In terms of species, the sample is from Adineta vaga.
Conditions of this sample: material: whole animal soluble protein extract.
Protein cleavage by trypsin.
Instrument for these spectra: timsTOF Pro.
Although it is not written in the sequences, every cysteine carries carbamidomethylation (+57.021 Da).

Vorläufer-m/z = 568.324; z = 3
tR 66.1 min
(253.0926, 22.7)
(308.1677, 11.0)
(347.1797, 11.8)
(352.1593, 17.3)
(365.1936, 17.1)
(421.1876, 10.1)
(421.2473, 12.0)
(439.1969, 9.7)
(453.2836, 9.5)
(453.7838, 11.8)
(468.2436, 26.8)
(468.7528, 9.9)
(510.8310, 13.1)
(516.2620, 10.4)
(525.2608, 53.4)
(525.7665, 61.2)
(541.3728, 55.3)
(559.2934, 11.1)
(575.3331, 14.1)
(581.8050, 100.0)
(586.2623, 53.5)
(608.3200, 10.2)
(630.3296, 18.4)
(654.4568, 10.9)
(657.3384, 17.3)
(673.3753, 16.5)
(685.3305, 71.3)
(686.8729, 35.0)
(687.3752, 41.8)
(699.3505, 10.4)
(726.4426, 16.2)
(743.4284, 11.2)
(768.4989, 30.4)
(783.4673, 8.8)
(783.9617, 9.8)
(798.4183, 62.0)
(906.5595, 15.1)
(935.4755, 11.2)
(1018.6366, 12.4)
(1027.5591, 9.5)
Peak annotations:
541.3728	y5
654.4568	y6
768.4989	y7
453.2836	y8++
1018.6366	y9
783.4673	y14++
253.0926	b2
352.1593	b3
439.1969	b4
586.2623	b5
685.3305	b6
798.4183	b7
935.4755	b8
468.2436	b8++
525.2608	b9++
581.8050	b10++
630.3296	b11++
686.8729	b12++
743.4284	b13++
421.1876	b4-H2O
516.2620	b9-H2O++
657.3384	a6
365.1936	int. IHN
525.7665	b9++ isotope
687.3752	b12++ isotope
Call: HDVSFVIHNLPIIAK 0.99
Bonds covered: 13 of 14
Stretches of unproven order: A14-K15